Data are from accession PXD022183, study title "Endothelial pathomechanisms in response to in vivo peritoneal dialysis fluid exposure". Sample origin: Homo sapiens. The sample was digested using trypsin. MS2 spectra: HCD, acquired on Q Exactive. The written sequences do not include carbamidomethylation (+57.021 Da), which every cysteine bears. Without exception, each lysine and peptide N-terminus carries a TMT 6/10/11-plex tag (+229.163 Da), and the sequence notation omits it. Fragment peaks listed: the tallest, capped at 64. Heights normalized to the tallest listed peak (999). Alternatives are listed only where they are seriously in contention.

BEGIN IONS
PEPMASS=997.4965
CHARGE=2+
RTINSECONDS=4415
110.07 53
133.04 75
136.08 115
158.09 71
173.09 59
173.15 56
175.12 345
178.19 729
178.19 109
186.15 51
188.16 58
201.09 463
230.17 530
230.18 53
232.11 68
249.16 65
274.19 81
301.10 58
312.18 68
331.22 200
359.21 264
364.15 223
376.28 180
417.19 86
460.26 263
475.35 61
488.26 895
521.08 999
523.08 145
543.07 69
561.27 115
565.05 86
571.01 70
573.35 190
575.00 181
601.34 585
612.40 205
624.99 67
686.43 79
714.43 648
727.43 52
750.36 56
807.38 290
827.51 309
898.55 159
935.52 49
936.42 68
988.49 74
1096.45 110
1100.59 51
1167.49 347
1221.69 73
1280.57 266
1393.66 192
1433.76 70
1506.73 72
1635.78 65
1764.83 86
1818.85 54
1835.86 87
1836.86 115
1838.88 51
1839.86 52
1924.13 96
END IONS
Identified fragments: 175.12 -> y1 | 274.19 -> y2 | 750.36 -> y7 | 807.38 -> y8 | 936.42 -> y9 | 1096.45 -> y10 | 1167.49 -> y11 | 1280.57 -> y12 | 1393.66 -> y13 | 1506.73 -> y14 | 1635.78 -> y15 | 359.21 -> b1 | 488.26 -> b2 | 601.34 -> b3 | 714.43 -> b4 | 827.51 -> b5 | 898.55 -> b6 | 158.09 -> y1-NH3 | 417.19 -> y3-NH3 | 331.22 -> a1 | 460.26 -> a2 | 573.35 -> a3 | 686.43 -> a4 | 988.49 -> prec-H2O++ | 133.04 -> imm(C(cam)) | 230.17 -> tag ion
Putative peptide: EEILLACEGGTGTCVR
Match probability: 0.99
PTMs: only the fixed ones
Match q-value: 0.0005
From protein: Adipose-secreted signaling protein (ADISSP, Q9GZN8)
Position in protein: 118-133
Protein's organism: Homo sapiens
Order not shown by the fragments: G10-C14